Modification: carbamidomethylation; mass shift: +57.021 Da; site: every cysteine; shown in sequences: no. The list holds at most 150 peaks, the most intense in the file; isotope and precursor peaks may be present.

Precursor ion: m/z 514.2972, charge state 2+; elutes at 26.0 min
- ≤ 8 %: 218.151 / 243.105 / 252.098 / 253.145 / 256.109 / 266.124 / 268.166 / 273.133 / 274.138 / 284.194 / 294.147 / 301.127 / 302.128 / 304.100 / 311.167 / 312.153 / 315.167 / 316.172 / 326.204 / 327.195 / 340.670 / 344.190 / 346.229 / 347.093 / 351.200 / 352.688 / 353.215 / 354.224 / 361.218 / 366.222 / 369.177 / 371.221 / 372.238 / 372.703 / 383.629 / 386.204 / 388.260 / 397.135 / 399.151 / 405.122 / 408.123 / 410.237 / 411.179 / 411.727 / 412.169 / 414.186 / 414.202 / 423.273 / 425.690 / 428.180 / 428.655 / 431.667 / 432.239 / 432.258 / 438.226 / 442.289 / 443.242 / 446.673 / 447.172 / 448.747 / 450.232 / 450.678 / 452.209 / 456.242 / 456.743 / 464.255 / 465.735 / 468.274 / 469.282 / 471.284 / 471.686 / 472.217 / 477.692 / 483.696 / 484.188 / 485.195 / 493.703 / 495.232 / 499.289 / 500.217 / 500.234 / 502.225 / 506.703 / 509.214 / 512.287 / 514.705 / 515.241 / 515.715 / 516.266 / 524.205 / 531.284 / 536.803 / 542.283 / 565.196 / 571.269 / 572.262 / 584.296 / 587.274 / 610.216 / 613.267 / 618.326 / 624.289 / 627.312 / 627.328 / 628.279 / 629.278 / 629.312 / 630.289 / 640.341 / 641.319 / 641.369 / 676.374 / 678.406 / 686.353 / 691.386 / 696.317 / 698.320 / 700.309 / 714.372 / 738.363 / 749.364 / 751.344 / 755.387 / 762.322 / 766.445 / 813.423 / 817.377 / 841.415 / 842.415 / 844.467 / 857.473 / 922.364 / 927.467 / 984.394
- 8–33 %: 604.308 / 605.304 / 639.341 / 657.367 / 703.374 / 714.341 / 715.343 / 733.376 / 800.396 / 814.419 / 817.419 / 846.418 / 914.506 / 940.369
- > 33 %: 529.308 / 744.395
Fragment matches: 529.308 y5, 744.395 y7, 657.367 y6, 914.506 y9, 361.218 y3, 284.194 b3, 512.287 y5-17, 857.473 y8, 499.289 b5, 432.258 y4, 766.445 b8, 372.703 y7(2+), 386.204 internal-GLSQ, 353.215 b4-18, 448.747 y9-18(2+), 268.166 internal-PAV, 344.190 y3-17
Match: LGLSQPAVSR, 0.99
PTMs: none | Precursor mass error: -2.3 ppm | Matched intensity: 32% | Backbone bonds with an ion: 8 of 9 | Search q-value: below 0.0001 | Source protein: LysR-family transcriptional regulator (CCNA_02227, A0A0H3CBI5) | Species: Caulobacter vibrioides

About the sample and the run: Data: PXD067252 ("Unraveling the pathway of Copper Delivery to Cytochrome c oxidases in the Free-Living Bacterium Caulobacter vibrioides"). Species sampled: Caulobacter vibrioides NA1000. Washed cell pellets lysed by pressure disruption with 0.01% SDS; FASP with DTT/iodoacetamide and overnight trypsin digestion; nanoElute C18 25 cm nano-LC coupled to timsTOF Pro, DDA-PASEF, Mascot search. Sample conditions: strain: NA1000; material: whole cells. Cleaved with trypsin. The instrument in this experiment was timsTOF Pro.